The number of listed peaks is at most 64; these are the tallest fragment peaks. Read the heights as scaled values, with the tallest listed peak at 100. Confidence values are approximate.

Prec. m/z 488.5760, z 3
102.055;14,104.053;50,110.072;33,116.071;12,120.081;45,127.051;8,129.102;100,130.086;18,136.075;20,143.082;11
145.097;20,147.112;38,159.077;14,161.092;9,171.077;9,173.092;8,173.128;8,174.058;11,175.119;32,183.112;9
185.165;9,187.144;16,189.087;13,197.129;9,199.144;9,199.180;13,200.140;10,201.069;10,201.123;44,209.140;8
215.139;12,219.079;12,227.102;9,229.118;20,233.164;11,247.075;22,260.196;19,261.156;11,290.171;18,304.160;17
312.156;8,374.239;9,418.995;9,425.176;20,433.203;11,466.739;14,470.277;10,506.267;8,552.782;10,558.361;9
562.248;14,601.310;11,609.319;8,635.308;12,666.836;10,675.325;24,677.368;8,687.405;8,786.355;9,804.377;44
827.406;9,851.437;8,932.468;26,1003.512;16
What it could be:
1. MDLTAKELEEER, probability 0.90
Modifications: none; Calculated mass: 1462.6974 Da; Backbone bonds with an ion: 11 of 11; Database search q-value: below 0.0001; Precursor neutral mass: 1462.706 Da; Order taken from the database: none
Ion assignments: imm(E) (102.055), imm(M) (104.053), y1 (175.119), a2 (219.079), b2 (247.075), y2 (304.160), y3 (433.203), y7²⁺ (466.739), y9²⁺ (552.782), y4 (562.248), y10²⁺ (609.319), y11²⁺ (666.836), y5 (675.325), y6-H2O (786.355), y6 (804.377), y7 (932.468), y8 (1003.512)

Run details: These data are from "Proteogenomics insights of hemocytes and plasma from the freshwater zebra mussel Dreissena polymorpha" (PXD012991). Taxon: Dreissena polymorpha. Proteolysis: trypsin. Instrument | Q Exactive.